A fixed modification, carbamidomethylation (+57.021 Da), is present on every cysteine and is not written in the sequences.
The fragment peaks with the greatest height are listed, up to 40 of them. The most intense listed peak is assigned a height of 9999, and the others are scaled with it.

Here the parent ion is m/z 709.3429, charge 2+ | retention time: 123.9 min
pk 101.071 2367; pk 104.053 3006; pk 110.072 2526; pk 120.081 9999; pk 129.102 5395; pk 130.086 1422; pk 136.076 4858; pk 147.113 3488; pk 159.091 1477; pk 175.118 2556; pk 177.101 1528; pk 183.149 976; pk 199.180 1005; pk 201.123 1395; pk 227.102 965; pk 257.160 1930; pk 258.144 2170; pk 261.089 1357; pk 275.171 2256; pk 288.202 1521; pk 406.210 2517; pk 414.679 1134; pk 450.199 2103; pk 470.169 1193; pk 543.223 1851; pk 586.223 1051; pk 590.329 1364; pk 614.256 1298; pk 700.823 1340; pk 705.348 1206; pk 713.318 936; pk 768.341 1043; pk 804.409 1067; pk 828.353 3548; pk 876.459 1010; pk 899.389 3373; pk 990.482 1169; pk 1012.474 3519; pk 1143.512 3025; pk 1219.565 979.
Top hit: M(ox)AVQD(-h2o)AVDALMQK
Conf.: 0.35
Peaks accounted for: 147.113 -> y1, 275.171 -> y2, 406.210 -> y3, 590.329 -> y5, 543.223 -> b5, 614.256 -> b6, 713.318 -> b7, 828.353 -> b8, 899.389 -> b9, 1012.474 -> b10, 1143.512 -> b11, 129.102 -> y1-18, 130.086 -> y1-17, 257.160 -> y2-18, 258.144 -> y2-17, 700.823 -> parent-17^2, 101.071 -> Q immonium, 104.053 -> M immonium

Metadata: The sample was taken from Homo sapiens. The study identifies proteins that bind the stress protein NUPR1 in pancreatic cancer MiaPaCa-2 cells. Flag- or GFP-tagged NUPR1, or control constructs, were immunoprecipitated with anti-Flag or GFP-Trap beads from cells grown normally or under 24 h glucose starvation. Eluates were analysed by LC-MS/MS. Recorded for this sample: strain: MiaPaCa-2; material: cell lysate immunoprecipitate; genotype: Flag-NUPR1 overexpression; treatment: glucose starvation; time: 24 h; extract: anti-Flag immunoprecipitation. Proteolysis: trypsin. Instrument and fragmentation method: Q Exactive Plus, HCD.